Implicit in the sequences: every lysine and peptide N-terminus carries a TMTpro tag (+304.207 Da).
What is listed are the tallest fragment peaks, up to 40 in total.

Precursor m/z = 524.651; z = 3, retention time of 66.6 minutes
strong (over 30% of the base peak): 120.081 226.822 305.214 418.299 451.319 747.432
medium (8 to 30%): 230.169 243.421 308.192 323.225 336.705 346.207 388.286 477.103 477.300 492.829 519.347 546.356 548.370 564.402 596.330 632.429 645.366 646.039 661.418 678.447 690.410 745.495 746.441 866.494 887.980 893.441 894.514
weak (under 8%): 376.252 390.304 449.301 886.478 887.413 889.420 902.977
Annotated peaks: 120.081 [F immonium], 305.214 [whole tag], 390.304 [a1], 418.299 [b1], 451.319 [y1], 546.356 [b2], 564.402 [y2], 661.418 [y3-NH3], 678.447 [y3], 690.410 [b4], 747.432 [b5]
Candidate sequences:
1. IQSGGFNLK, probability 0.99
Chemical formula: C59[13C]14H120N14[15N]4O19
Neutral mass: 1570.931 Da
Order not fixed by the main ion series: S3-G4

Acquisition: Proteins were subjected to digestion with trypsin. Instrument | Orbitrap Fusion Lumos.